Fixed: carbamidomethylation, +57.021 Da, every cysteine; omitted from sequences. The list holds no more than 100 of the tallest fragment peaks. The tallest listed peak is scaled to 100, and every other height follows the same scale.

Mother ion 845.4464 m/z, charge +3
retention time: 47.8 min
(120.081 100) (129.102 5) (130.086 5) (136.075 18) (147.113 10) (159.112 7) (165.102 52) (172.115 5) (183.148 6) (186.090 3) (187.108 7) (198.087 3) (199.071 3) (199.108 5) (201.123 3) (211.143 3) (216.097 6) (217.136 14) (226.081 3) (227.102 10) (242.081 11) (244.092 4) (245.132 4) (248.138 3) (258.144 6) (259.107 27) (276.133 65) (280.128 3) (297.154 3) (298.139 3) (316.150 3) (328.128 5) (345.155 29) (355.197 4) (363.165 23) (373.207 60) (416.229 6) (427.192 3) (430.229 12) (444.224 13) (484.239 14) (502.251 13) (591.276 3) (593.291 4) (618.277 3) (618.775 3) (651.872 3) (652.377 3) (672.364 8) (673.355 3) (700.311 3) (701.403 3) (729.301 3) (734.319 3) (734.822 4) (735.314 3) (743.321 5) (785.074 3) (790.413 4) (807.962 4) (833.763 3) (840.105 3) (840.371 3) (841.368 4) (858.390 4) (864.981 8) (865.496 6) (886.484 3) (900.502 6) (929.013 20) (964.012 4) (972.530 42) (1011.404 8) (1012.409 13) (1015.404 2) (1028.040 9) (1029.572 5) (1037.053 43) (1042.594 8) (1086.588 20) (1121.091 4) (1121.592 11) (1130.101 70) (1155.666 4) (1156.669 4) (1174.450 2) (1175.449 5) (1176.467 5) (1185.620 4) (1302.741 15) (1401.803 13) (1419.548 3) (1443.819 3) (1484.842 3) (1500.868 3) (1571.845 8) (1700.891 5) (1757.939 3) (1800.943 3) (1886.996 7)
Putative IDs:
  FQSVESGANNVVFIRTLGIEPEK, 0.99
Chemical formula: C113H180N30O36
Monoisotopic mass: 2533.3177 Da
Mass error: -0.1 ppm
Cleavages seen: 19 of 22
Organism: Homo sapiens
Neutral mass: 2533.317 Da
What each peak is: 147.113 -> y1, 373.207 -> y3, 187.108 -> y3 2+, 502.251 -> y4, 672.364 -> y6, 886.484 -> y8, 1042.594 -> y9, 1155.666 -> y10, 1302.741 -> y11, 651.872 -> y11 2+, 1401.803 -> y12, 701.403 -> y12 2+, 1500.868 -> y13, 807.962 -> y14 2+, 864.981 -> y15 2+, 900.502 -> y16 2+, 929.013 -> y17 2+, 972.530 -> y18 2+, 1037.053 -> y19 2+, 1086.588 -> y20 2+, 276.133 -> b2, 363.165 -> b3, 591.276 -> b5, 1130.101 -> b21 2+, 129.102 -> y1-H2O, 130.086 -> y1-NH3, 258.144 -> y2-H2O, 355.197 -> y3-H2O, 484.239 -> y4-H2O, 964.012 -> y18-NH3 2+, 1028.040 -> y19-H2O 2+, 259.107 -> b2-NH3, 345.155 -> b3-H2O, 444.224 -> b4-H2O, 1121.091 -> b21-H2O 2+, 1185.620 -> b22-H2O 2+, 248.138 -> a2, 198.087 -> internal QS-H2O, 199.108 -> internal EP-CO, 216.097 -> internal QS, 227.102 -> internal EP, 298.139 -> internal SVE-H2O, 316.150 -> internal SVE, 120.081 -> F immonium, 652.377 -> y11 2+ isotope, 1156.669 -> y10 isotope

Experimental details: The sample is from Homo sapiens. enzyme=trypsin. Frag. method: HCD.